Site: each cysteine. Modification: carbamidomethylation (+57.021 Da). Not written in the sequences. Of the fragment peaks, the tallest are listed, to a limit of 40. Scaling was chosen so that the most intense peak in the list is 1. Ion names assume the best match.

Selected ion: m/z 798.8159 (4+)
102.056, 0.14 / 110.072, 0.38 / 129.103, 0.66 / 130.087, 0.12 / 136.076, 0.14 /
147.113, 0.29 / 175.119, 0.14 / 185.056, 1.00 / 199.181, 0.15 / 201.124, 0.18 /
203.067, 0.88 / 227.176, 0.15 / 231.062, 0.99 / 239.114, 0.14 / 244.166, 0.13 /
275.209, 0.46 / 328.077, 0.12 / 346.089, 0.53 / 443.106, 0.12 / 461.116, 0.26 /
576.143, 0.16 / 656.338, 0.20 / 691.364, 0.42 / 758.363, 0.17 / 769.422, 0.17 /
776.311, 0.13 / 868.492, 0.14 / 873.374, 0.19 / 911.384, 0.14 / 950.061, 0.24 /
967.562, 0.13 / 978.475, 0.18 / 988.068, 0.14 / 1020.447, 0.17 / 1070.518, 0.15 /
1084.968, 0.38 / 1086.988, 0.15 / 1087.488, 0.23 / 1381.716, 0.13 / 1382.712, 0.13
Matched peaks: y(1) (147.113), y(2) (275.209), y(5) (656.338), y(6) (769.422), y(7) (868.492), y(8) (967.562), y(12) (1381.716), y(12) 2+ (691.364), y(19) 2+ (1086.988), y(24) 3+ (911.384), y(26) 3+ (988.068), b(2) (231.062), b(3) (346.089), b(4) (461.116), b(5) (576.143), y(1)-H2O (129.103), y(1)-NH3 (130.087), b(3)-H2O (328.077), b(4)-H2O (443.106), a(2) (203.067), immonium E (102.056), immonium H (110.072), y(19) 2+ isotope (1087.488), y(12) isotope (1382.712)
Best hit: DDDDDDDDVGDHDDDHPGMEVVLHEDKK
Confidence in the match: probable, 90%
Modified residues: none; Molecular formula: C127H186N36O59S; Explained intensity: 66%; Source protein: 116 kDa U5 small nuclear ribonucleoprotein component (EFTUD2, Q15029); Residues: 37-64; Species: Homo sapiens; Order not fixed by the main ion series: D6-V9, G10-H16, P17-E20, H24-D26

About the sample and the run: The sample analysed here came from Homo sapiens. Sample conditions: material: bladder tissue; method: LC-MS/MS, Q Exactive HF. Frag. method: HCD.